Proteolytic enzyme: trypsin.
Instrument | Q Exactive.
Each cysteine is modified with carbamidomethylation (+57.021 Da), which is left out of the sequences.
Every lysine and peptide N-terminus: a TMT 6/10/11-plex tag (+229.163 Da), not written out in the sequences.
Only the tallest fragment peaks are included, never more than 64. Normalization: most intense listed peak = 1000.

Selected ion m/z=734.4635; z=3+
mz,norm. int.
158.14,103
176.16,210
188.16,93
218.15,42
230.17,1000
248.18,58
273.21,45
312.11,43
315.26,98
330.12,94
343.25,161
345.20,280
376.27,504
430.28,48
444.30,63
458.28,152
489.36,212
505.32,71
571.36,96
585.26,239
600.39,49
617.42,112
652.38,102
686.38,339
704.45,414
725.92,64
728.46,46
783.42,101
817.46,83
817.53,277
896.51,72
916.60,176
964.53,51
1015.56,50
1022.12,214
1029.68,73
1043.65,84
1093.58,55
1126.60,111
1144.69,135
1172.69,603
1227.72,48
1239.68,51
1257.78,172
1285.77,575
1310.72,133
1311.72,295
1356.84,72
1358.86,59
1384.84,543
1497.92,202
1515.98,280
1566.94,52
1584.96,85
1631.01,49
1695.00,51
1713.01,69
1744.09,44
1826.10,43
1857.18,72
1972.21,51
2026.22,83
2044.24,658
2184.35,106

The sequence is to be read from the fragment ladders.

Given a precursor m/z of 734.4635 and a charge of 3+, the neutral mass equals 2200.369 Da.

y series, C-terminal end first, starting from the mass of water plus a proton (19.018):
y1 376.27: +357.25 = K(+229.16)
y2 489.36: +113.09 = L/I
y3 617.42: +128.06 = Q
y4 704.45: +87.03 = S
y5 817.53: +113.08 = L/I
y6 916.60: +99.07 = V
y7 1029.68: +113.08 = L/I
y9 1515.98: +486.30 = a gap, perhaps E + K(+229.16)
y10 1631.01: +115.03 = D
y11 1744.09: +113.08 = L/I
y12 1857.18: +113.09 = L/I
Last y ion to MH+: 344.20 = D with the terminal +229.16

b ladder, starting at 1.007 for a proton, read from the N-terminus:
b1 345.20: +344.19 = D with the terminal +229.16
b2 458.28: +113.08 = L/I
b3 571.36: +113.08 = L/I
b4 686.38: +115.02 = D
b5 1043.65: +357.27 = K(+229.16)
b6 1172.69: +129.04 = E
b7 1285.77: +113.08 = L/I
b8 1384.84: +99.07 = V
b9 1497.92: +113.08 = L/I
b10 1584.96: +87.04 = S
b11 1713.01: +128.05 = Q
b12 1826.10: +113.09 = L/I
From the last b ion to the whole peptide (MH+ - H2O): 357.27 = K(+229.16)

Matched to DLIDKEIVISQLK, 2200.365 Da calc. These steps cannot tell L from I.

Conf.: 0.99
Peak labels: 230.17 (tag ion) | 1172.69 (b6) | 1285.77 (b7) | 1384.84 (b8) | 376.27 (y1) | 704.45 (y4) | 686.38 (b4) | 345.20 (b1) | 1515.98 (y9) | 817.53 (y5) | 489.36 (y2) | 1497.92 (b9) | 916.60 (y6) | 1257.78 (a7) | 458.28 (b2) | 1144.69 (a6) | 617.42 (y3) | 571.36 (b3) | 1584.96 (b10) | 1043.65 (b5) | 1029.68 (y7) | 1857.18 (y12) | 1356.84 (a8) | 1713.01 (b11) | 1566.94 (b10-H2O) | 1695.00 (b11-H2O) | 1631.01 (y10) | 600.39 (y3-NH3) | 430.28 (a2) | 728.46 (prec-H2O(3+)) | 1744.09 (y11) | 1826.10 (b12)